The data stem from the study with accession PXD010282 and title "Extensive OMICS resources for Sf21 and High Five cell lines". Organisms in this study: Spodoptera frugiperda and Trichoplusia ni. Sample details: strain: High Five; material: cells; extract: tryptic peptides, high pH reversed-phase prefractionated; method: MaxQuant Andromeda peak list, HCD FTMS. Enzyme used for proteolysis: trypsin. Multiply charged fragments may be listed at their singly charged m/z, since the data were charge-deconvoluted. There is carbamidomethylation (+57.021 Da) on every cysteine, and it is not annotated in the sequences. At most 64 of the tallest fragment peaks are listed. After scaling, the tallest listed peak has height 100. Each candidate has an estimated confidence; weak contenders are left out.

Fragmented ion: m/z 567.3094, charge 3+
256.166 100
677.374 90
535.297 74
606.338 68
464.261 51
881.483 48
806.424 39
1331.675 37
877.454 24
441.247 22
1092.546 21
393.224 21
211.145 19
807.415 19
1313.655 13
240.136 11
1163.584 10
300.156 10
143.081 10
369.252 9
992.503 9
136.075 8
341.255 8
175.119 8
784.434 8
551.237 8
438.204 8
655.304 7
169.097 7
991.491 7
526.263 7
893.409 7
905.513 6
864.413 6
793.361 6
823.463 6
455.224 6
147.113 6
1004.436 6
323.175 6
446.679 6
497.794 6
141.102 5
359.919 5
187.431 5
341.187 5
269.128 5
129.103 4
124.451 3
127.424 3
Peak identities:
256.166	b3+
677.374	y7+
535.297	y5+
606.338	y6+
464.261	y4+
806.424	y8+
1331.675	y14+
877.454	y9+
1092.546	y11+
393.224	y3+
211.145	int LP
1313.655	y14-H2O+
240.136	int PAA
1163.584	y12+
143.081	b2+
369.252	b4+
992.503	y10+ isotope
341.255	a4+
175.119	y1+
169.097	int PA
991.491	y10+
526.263	int PAATNA
823.463	b9+
455.224	int PAATN
141.102	int PA-CO
Match: AALLPAATNAEAAAAFAR
Estimated confidence: very strong, 99%
Modified residues: none | Bond coverage: 14 of 17 | Order not fixed by the main ion series: P5-A6, F16-A17